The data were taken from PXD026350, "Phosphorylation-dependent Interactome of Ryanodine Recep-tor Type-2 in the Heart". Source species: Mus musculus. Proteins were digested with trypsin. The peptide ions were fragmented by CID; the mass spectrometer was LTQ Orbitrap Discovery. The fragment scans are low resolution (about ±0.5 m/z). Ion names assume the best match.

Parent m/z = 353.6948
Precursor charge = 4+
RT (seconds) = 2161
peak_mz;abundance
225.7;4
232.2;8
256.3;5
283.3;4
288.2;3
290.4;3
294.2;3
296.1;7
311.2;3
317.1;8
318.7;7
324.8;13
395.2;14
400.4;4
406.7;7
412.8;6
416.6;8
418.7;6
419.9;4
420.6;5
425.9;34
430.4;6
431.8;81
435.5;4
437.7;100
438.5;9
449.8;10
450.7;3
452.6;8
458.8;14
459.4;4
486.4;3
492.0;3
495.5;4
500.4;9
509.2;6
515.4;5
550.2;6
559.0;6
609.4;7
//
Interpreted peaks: y2 +GR = 232.2 | y3 +Y = 395.2 | y7++ = 458.8 | y8++ +L = 515.4 | y11+++ +GHS = 437.7 | y7-H2O++ = 449.8 | b9-H2O++ = 500.4
Peptide: TGHSLLH[Carbamidomethyl]TLYGR (confidence 0.65)
Measured neutral mass: 1410.750 Da